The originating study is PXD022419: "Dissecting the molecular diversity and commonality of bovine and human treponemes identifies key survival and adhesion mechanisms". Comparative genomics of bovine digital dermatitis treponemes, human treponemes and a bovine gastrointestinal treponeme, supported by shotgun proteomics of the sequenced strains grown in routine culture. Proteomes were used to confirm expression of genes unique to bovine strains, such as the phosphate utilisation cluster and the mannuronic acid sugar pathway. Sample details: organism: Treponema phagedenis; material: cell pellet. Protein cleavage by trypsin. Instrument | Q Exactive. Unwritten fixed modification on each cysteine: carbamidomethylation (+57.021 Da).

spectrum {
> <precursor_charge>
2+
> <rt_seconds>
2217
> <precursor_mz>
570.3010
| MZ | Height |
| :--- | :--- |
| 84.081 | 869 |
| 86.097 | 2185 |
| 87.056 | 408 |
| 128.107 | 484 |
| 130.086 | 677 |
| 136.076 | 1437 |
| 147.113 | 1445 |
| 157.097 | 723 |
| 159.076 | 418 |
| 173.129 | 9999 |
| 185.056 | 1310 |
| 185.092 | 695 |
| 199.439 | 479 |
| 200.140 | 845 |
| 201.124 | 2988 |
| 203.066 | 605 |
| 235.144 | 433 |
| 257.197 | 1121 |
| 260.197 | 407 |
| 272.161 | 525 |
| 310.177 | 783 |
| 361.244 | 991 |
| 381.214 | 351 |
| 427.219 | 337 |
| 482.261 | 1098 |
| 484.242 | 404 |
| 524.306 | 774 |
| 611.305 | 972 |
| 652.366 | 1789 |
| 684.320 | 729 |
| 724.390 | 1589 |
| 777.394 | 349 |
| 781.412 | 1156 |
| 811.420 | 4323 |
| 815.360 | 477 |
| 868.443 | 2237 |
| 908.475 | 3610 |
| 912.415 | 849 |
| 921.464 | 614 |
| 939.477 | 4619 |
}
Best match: SIASEGAYTLK
Est. probability: 99%
Elemental formula: C50H82N12O18; Mass error: +0.4 ppm; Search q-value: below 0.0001; From protein: V-type ATP synthase alpha chain (atpA, A0A0B7GVM1); Neutral mass: 1138.587 Da; Residues the ladder does not order: S1-I2, G6-A7
Peak assignments: a2 (173.13); y9 (939.48); b2 (201.12); y8 (868.44); imm L/I (86.10); y6 (652.37); y1 (147.11); imm Y (136.08); y7 (781.41); y3 (361.24); imm K-NH3 (84.08); y4 (524.31); y1-NH3 (130.09); y9-H2O (921.46); b3 (272.16); int AS (159.08); y2 (260.20)